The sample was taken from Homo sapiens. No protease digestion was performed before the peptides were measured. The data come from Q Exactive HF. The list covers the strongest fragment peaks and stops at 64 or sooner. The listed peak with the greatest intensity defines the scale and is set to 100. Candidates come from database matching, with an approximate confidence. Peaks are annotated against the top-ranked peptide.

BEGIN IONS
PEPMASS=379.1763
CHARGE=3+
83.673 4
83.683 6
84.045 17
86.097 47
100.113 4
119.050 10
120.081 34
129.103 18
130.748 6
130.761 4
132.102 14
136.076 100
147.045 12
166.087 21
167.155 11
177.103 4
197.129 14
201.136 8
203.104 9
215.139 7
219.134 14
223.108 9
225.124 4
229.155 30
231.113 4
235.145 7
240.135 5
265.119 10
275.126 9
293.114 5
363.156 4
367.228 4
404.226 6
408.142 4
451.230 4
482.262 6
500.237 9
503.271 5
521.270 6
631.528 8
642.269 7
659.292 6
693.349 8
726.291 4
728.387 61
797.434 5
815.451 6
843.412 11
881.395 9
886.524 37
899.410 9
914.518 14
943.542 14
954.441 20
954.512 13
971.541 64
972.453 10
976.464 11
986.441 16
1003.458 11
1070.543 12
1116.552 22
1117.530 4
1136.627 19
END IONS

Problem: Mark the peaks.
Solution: 132.102 (y1), 229.155 (y2), 503.271 (y4), 728.387 (y6), 843.412 (y7), 972.453 (y8), 293.114 (b2), 408.142 (b3), 954.441 (y8-H2O), 265.119 (a2), 500.237 (internal PQHH), 84.045 (imm E-H2O), 86.097 (imm L/I), 136.076 (imm Y)

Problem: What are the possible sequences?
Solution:
- YEDPQHHPL, 0.99